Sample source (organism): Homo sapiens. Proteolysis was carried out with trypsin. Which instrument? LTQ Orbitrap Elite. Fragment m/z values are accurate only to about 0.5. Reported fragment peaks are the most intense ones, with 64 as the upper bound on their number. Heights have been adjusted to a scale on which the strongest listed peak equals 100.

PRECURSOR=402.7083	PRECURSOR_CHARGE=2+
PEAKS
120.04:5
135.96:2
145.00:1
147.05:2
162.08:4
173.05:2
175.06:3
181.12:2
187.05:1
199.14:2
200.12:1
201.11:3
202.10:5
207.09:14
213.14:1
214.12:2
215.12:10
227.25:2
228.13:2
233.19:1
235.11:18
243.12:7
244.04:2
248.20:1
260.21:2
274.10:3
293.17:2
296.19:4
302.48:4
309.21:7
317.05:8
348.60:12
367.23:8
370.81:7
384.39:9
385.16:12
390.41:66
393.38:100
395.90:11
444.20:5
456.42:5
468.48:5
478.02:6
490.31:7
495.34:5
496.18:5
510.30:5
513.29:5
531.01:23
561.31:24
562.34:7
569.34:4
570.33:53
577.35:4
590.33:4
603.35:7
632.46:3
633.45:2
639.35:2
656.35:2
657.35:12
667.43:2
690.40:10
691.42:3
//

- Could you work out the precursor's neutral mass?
  803.402 Da, the result of (m/z minus 1.00728) times 2.

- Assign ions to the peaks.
  309.21 y_3 +GAR[+6.0201]
456.42 y_4 +F
513.29 y_5 +G
570.33 y_6 +G
657.35 y_7 +S
235.11 b_2 +FS
639.35 y_7-18
274.10 b_3-18
207.09 a_2
393.38 parent-18^2+

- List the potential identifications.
  FSGGFGAR[+6.0201]
Confidence: 0.99
Competing matches: n/a

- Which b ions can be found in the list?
  b2.